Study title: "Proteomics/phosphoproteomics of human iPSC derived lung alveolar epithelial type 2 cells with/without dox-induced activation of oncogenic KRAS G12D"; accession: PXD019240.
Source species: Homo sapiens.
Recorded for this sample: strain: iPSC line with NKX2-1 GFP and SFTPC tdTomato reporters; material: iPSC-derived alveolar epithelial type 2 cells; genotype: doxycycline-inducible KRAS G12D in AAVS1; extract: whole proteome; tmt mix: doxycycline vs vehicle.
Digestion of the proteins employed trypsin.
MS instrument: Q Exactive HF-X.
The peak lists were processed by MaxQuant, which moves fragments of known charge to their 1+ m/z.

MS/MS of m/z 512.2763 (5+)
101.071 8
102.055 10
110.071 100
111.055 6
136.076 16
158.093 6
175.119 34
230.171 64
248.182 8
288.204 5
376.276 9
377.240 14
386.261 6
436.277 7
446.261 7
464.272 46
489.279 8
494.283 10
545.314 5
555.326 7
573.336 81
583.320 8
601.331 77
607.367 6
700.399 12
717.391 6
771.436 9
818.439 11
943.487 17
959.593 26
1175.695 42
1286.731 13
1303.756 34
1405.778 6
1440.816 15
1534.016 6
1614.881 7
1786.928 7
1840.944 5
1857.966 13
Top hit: [+229.1629]-FSHVAGDSSHQK[+229.1629]TEVNSLR (99%)
Mass error: +0.0 ppm
Matched intensity: 85%
Bonds covered: 14 of 18
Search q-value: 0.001
From protein: Centrosomal protein of 135 kDa (CEP135, Q66GS9)
Organism: Homo sapiens
Residues whose order the peaks leave open: G6-D7, E14-V15, N16-S17
Labelled peaks: 110.07: immonium H | 573.34: a3 | 601.33: b3 | 230.17: intact tag | 464.27: b2 | 1175.70: y8 | 1303.76: y9 | 175.12: y1 | 943.49: b7 | 1440.82: y10 | 377.24: b1 | 1286.73: y9-NH3 | 1857.97: y15 | 700.40: b4 | 818.44: y7 | 102.06: immonium E | 771.44: b5 | 583.32: b3-H2O | 489.28: y4 | 101.07: immonium Q | 436.28: a2 | 1786.93: y14 | 446.26: b2-H2O | 1614.88: y12 | 158.09: y1-NH3 | 717.39: y6 | 288.20: y2